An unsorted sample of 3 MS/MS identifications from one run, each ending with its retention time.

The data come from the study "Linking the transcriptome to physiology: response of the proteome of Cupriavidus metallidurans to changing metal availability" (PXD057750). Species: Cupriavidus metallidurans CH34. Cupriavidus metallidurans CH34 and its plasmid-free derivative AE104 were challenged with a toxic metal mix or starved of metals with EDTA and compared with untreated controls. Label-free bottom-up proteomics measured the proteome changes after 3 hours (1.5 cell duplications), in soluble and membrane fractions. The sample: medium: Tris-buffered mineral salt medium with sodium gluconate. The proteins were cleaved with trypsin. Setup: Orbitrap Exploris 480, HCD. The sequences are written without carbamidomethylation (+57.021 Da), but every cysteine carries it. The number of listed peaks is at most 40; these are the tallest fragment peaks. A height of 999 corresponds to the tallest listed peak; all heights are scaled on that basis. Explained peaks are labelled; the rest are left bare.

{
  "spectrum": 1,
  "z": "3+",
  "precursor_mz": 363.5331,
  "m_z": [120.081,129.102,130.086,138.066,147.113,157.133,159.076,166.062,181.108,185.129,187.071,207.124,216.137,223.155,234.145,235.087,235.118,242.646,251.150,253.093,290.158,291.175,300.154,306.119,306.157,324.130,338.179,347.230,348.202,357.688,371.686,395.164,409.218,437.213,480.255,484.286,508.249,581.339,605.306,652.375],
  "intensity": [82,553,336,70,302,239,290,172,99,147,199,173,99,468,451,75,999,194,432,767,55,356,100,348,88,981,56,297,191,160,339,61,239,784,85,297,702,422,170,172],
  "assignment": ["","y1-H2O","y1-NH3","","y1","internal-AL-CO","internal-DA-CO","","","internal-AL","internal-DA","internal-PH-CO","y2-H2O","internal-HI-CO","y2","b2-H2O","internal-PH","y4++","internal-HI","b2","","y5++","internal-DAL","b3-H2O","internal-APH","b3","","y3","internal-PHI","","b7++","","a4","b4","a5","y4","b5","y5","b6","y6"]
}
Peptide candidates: {"HDALAPHISK": "99%"}
tR = 80.8 min

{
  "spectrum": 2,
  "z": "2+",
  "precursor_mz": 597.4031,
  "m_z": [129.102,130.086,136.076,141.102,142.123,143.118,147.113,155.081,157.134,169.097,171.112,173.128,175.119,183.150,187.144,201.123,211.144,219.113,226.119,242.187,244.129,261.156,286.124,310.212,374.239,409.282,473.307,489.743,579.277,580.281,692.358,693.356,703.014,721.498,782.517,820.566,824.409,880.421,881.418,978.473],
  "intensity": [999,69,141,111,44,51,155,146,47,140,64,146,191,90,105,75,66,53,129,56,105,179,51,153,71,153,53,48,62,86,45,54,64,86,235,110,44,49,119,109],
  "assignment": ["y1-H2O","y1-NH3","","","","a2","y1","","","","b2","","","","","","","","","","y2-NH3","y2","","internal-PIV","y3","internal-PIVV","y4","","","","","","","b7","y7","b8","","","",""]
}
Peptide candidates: {"LGLKPIVVINK": "99%"}
tR = 103.3 min

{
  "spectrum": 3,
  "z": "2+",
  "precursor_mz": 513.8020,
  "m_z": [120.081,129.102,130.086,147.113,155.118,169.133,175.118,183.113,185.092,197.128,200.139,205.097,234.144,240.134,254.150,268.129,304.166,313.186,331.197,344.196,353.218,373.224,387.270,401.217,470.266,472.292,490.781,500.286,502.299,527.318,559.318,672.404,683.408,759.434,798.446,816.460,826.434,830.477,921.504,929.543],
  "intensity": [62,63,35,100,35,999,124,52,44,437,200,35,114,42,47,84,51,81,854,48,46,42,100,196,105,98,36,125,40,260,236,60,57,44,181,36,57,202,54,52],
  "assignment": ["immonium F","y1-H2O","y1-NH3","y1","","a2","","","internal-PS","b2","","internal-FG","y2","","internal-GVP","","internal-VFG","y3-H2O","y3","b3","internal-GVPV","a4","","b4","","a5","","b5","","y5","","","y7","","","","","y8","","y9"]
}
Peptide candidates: {"PVFGVPVPSK": "99%"}
tR = 115.0 min